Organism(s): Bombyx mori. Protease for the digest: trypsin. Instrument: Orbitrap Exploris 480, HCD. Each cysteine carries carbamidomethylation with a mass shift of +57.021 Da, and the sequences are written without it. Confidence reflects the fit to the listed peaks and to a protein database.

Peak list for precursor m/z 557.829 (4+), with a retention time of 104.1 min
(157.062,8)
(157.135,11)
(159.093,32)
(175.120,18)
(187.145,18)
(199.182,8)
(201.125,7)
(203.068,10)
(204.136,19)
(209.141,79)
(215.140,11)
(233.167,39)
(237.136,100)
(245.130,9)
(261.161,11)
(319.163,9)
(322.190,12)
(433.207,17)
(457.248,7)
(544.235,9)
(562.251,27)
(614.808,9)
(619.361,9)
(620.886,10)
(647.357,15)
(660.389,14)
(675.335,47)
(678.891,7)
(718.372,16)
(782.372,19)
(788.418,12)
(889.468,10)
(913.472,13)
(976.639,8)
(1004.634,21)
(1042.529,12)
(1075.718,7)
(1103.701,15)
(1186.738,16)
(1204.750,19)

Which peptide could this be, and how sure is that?
HVPTLAVLRPGVVTILENDGK, 99%

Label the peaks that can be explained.
187.15 is int. TL-CO | 201.13 is int. VT | 204.14 is y2 | 209.14 is a2 | 215.14 is int. TL | 237.14 is b2 | 319.16 is y3 | 433.21 is y4 | 544.24 is y5-H2O | 562.25 is y5 | 619.36 is b6 | 620.89 is b12 2+ | 675.34 is y6 | 788.42 is y7 | 889.47 is y8

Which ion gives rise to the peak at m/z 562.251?
Peak at m/z 562.251, assigned y5: the last 5 residues (ENDGK), charge 1+.

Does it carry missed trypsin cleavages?
No missed sites.

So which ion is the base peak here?
That's b2 at m/z 237.136, in other words the first 2 residues (HV), charge 1+.